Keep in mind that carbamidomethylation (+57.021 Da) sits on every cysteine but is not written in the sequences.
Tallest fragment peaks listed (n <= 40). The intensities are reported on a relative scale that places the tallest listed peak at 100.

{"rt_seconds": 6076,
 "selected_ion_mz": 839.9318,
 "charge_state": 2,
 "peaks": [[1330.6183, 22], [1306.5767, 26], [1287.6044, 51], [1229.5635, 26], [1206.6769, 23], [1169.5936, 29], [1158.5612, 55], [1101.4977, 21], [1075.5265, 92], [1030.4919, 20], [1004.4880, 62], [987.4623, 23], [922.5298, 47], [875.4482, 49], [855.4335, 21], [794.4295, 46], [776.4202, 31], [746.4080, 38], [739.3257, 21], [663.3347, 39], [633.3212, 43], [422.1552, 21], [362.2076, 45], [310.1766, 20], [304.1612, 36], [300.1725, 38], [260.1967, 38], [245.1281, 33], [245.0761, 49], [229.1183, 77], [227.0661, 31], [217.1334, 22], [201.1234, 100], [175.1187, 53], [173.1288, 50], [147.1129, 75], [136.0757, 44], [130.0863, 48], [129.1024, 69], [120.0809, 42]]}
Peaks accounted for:
  147.11 y(1) +K
  260.20 y(2) +I
  794.43 y(6)
  922.53 y(7) +K
  1206.68 y(10) +GNI
  245.08 b(2) +ED
  1306.58 b(11)
  129.10 y(1)-H2O
  130.09 y(1)-NH3
  776.42 y(6)-H2O
  227.07 b(2)-H2O
  739.33 b(7)-H2O
  1030.49 b(9)-H2O
  422.16 internal YEE
  136.08 imm. Y
Putative IDs:
  EDLDGNIKYEELIK, probability 0.99
Modified residues: none
Monoisotopic mass: 1677.8461 Da
Explained intensity: 35%
Bonds covered: 7 of 13
Observed mass: 1677.849 Da
Residues whose order the peaks leave open: E1-D2, L3-D4, G5-I7, Y9-E11
Probable co-eluting peptide: EVVEM(ox)AEELTVEER [z=2] - y(1) 175.12, b(2) 229.12, y(2) 304.16, y(5) 633.32, y(6) 746.41, y(7) 875.45, y(8) 1004.49, y(9) 1075.53

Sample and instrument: The sample under study is from Schistosoma mansoni. Digestion protease: trypsin.